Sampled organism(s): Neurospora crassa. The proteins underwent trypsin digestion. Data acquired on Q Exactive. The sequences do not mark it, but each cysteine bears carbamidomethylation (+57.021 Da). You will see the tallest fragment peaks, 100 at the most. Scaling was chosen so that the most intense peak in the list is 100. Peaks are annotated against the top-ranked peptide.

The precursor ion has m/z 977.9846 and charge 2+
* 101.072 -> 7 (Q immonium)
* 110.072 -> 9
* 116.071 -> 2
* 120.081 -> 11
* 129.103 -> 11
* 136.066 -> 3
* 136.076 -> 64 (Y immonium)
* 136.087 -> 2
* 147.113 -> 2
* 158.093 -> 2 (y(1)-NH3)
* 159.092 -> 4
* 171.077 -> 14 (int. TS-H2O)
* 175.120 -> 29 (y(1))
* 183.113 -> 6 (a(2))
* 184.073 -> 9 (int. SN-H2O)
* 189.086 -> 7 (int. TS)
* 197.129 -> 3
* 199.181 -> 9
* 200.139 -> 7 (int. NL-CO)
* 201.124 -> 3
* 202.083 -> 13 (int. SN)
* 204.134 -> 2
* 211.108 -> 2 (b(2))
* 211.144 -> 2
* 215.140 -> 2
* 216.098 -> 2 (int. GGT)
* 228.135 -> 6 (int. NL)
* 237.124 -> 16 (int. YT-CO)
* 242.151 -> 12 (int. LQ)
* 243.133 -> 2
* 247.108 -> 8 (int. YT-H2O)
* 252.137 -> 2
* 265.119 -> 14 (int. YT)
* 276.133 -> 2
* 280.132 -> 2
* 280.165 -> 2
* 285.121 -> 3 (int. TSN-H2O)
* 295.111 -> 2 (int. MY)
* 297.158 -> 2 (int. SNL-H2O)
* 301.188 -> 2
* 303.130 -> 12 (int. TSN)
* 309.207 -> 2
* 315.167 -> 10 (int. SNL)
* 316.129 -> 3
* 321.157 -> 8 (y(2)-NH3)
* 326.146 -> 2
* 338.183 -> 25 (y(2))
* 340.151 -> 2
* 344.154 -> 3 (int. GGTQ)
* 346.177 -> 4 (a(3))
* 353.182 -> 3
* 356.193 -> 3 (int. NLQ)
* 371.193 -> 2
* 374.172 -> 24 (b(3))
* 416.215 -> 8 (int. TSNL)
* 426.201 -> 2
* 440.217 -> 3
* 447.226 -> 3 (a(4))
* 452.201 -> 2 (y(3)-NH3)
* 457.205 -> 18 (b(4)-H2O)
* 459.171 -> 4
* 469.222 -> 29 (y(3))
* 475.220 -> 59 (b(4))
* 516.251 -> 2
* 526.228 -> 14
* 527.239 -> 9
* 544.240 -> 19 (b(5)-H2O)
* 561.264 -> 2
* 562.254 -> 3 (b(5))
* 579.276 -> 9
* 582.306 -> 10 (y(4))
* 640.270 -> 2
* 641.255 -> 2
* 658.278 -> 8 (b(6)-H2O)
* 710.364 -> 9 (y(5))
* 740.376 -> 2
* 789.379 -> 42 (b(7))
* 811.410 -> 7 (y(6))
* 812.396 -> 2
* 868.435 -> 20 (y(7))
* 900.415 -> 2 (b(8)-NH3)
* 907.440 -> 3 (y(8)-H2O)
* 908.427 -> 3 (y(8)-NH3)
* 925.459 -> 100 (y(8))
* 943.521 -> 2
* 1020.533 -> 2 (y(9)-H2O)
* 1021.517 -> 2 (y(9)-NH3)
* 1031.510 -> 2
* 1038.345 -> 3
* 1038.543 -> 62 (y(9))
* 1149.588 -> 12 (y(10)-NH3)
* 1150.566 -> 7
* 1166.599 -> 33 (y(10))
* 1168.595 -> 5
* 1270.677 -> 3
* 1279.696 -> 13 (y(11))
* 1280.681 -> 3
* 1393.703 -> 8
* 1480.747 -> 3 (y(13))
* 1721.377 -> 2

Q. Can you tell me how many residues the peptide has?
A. Length: 17 residues.

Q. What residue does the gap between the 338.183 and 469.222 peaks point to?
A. Delta = 131.039; match: methionine (M) (residue mass 131.040).

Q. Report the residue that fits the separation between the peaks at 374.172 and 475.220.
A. The distance between the peaks is 101.048, which fits the residue mass of threonine (T), 101.048.

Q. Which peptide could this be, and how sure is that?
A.
1) (-17.03)-QVYTSNLQLGGTQIMYR	near certain

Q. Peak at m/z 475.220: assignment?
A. The signal at m/z 475.220 corresponds to b(4), namely the first 4 residues (QVYT), charge 1+.

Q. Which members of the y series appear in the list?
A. y1, y2, y3, y4, y5, y6, y7, y8, y9, y10, y11 and y13.

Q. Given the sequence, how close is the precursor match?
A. Since the calculated m/z is 977.9882, the error works out to -3.7 ppm.

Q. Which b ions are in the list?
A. b2, b3, b4, b5 and b7.